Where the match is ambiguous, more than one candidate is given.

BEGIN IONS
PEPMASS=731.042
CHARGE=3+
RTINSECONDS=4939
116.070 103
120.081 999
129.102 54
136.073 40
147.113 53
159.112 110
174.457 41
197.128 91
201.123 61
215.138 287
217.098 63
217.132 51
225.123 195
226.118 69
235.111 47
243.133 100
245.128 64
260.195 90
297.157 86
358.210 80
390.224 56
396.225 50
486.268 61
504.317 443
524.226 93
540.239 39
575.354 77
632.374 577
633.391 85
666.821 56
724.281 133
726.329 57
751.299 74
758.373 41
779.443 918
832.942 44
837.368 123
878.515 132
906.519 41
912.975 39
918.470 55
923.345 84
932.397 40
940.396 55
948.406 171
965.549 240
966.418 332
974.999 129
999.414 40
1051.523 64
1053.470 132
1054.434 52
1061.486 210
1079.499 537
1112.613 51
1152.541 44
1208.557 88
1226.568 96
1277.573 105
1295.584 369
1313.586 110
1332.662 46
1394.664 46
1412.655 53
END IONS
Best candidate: (ac)-TVIGDHGDELFSVFGAPFLK
Estimated probability: 99%
Molecular formula: C103H151N23O30; Calculated mass: 2190.0997 Da; Bonds covered: 12 of 19; Protein: Liver carboxylesterase 1 (CES1, P23141); Precursor neutral mass: 2190.104 Da; Stretches of unproven order: T1-V2, I3-D8, P17-F18
Interpreted peaks:
116.070  a1
120.081  F immonium
129.102  y1-H2O
147.113  y1
215.138  a2
217.132  PF-CO internal
225.123  b2-H2O
226.118  GAP internal
243.133  b2
245.128  PF internal
260.195  y2
358.210  PFL internal
390.224  y7++
504.317  y4
575.354  y5
632.374  y6
779.443  y7
837.368  b8
878.515  y8
948.406  b9-H2O
965.549  y9
966.418  b9
974.999  y18++
1061.486  b10-H2O
1079.499  b10
1112.613  y10
1208.557  b11-H2O
1226.568  b11
1295.584  b12-H2O
1313.586  b12
1394.664  b13-H2O
1412.655  b13

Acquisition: Species: Homo sapiens. Enzyme: trypsin. These are HCD spectra.